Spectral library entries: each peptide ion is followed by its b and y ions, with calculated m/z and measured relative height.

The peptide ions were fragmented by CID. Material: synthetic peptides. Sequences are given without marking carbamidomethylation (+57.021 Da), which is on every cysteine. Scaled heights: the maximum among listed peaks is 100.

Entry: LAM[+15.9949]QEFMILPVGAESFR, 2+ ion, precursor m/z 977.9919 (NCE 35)
* 322.187 1 y2
* 332.164 1 b3
* 409.219 3 y3
* 460.222 1 b4
* 488.267 1 y9²⁺
* 538.262 3 y4
* 589.265 3 b5
* 609.299 1 y5
* 610.329 1 y11²⁺
* 666.321 12 y6
* 736.333 4 b6
* 748.384 1 y13²⁺
* 765.389 3 y7
* 812.414 1 y14²⁺
* 862.442 100 y8
* 867.374 12 b7
* 885.931 2 y15²⁺
* 975.526 1 y9
* 980.458 3 b8
* 1088.610 17 y10
* 1093.542 42 b9
* 1190.595 1 b10
* 1219.650 13 y11
* 1289.663 4 b11
* 1346.685 1 b12
* 1366.719 10 y12
* 1417.722 1 b13
* 1495.761 2 y13
* 1546.764 2 b14
* 1623.820 2 y14
* 1633.796 1 b15
* 1770.855 1 y15
* 1780.865 1 b16
* 1841.892 1 y16

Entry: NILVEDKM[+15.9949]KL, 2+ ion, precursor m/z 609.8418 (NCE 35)
* 228.134 48 b2
* 260.197 8 y2
* 341.218 86 b3
* 390.202 2 y6²⁺
* 407.232 17 y3
* 439.736 2 y7²⁺
* 440.287 26 b4
* 480.247 2 b8²⁺
* 496.278 100 y8²⁺
* 535.327 61 y4
* 544.294 17 b9²⁺
* 552.820 11 y9²⁺
* 569.329 21 b5
* 650.354 34 y5
* 684.356 26 b6
* 779.397 69 y6
* 812.451 9 b7
* 878.465 88 y7
* 959.487 21 b8
* 991.549 96 y8
* 1087.582 3 b9
* 1104.633 1 y9

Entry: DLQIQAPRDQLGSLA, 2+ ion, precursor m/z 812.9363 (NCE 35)
* 229.118 1 b2
* 290.171 1 y3
* 347.193 5 y4
* 357.177 20 b3
* 430.235 1 y8²⁺
* 460.277 4 y5
* 470.261 20 b4
* 514.280 1 y10²⁺
* 519.272 1 b9²⁺
* 578.309 1 y11²⁺
* 583.302 5 b10²⁺
* 588.335 4 y6
* 598.320 15 b5
* 634.852 3 y12²⁺
* 639.844 18 b11²⁺
* 668.354 19 b12²⁺
* 669.357 62 b6
* 698.881 9 y13²⁺
* 703.362 83 y7
* 711.870 90 b13²⁺
* 755.423 7 y14²⁺
* 766.409 3 b7
* 768.412 80 b14²⁺
* 859.463 4 y8
* 922.510 7 b8
* 956.516 100 y9
* 1027.553 66 y10
* 1037.537 7 b9
* 1155.612 34 y11
* 1165.596 14 b10
* 1268.696 13 y12
* 1278.680 32 b11
* 1335.702 7 b12
* 1396.754 1 y13
* 1422.734 5 b13
* 1535.818 1 b14

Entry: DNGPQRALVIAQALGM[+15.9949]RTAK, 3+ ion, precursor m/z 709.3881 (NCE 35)
* 218.150 2 y2
* 230.077 3 b2
* 238.153 3 y4²⁺
* 287.099 3 b3
* 319.198 5 y3
* 340.181 4 y6²⁺
* 384.151 4 b4
* 396.723 7 y7²⁺
* 426.720 10 b8²⁺
* 432.242 6 y8²⁺
* 475.299 17 y4
* 476.254 37 b9²⁺
* 496.271 14 y9²⁺
* 512.210 8 b5
* 531.790 14 y10²⁺
* 532.796 18 b10²⁺
* 568.315 32 b11²⁺
* 588.332 26 y11²⁺
* 622.334 32 y5
* 632.344 18 b12²⁺
* 637.866 40 y12²⁺
* 667.862 83 b13²⁺
* 668.311 83 b6
* 679.356 93 y6
* 694.408 43 y13²⁺
* 739.348 16 b7
* 752.915 9 b15²⁺
* 792.440 52 y7
* 807.977 28 y15²⁺
* 826.433 18 b16²⁺
* 852.432 29 b8
* 863.477 33 y8
* 872.007 12 y16²⁺
* 904.483 16 b17²⁺
* 920.533 11 y17²⁺
* 949.044 15 y18²⁺
* 951.501 65 b9
* 955.007 14 b18²⁺
* 990.526 100 b19²⁺
* 991.535 61 y9
* 1062.572 18 y10
* 1064.585 31 b10
* 1135.622 19 b11
* 1175.656 8 y11
* 1263.680 6 b12
* 1274.725 2 y12
* 1334.718 4 b13
* 1447.802 1 b14
* 1458.846 1 y14
* 1504.823 1 b15

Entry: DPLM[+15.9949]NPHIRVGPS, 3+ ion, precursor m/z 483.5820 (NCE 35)
* 203.103 2 y2
* 213.087 7 b2
* 258.150 1 y5²⁺
* 260.124 2 y3
* 326.171 9 b3
* 359.193 4 y4
* 383.222 17 y7²⁺
* 411.184 3 b7²⁺
* 431.748 18 y8²⁺
* 473.206 9 b4
* 488.770 5 y9²⁺
* 515.294 7 y5
* 545.777 1 b9²⁺
* 562.287 100 y10²⁺
* 587.249 6 b5
* 595.311 1 b10²⁺
* 618.830 74 y11²⁺
* 623.822 5 b11²⁺
* 628.378 8 y6
* 667.356 8 y12²⁺
* 672.348 5 b12²⁺
* 684.302 1 b6
* 765.437 2 y7
* 821.361 1 b7
* 862.489 9 y8
* 934.445 1 b8
* 976.532 1 y9
* 1123.568 1 y10